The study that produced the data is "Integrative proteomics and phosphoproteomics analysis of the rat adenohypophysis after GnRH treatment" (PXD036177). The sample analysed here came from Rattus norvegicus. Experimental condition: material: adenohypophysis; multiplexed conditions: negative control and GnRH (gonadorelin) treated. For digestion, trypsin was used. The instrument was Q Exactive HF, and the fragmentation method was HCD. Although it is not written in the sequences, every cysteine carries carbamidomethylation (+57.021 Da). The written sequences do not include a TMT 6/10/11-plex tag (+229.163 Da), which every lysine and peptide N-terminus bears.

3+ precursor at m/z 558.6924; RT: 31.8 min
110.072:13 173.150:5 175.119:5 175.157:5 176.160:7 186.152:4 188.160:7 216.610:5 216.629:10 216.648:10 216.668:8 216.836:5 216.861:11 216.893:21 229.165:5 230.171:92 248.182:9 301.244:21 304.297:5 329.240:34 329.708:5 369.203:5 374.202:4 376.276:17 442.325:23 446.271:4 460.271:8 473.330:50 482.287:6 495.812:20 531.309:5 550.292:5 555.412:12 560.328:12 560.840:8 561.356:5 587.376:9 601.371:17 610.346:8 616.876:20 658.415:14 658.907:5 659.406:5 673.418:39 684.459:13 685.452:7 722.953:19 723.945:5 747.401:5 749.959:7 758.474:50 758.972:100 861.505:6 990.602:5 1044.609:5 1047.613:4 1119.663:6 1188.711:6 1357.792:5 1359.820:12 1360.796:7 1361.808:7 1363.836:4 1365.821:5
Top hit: VIIECKPK (prob. 99%)
Modified residues: only the fixed ones
Error: +2.1 ppm
Share of listed intensity explained: 43%
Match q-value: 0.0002
Protein: Contactin-1 (Cntn1, Q63198)
Position in protein: 432-439
Species: Rattus norvegicus
Order taken from the database: C5-K6
Explained peaks: 230.17 -> cleaved tag, 301.24 -> a1, 329.24 -> b1, 376.28 -> y1, 442.33 -> b2, 473.33 -> y2, 495.81 -> y4++, 555.41 -> b3, 560.33 -> y5++, 601.37 -> b6++, 616.88 -> y6++, 673.42 -> y7++, 684.46 -> b4, 1119.66 -> y5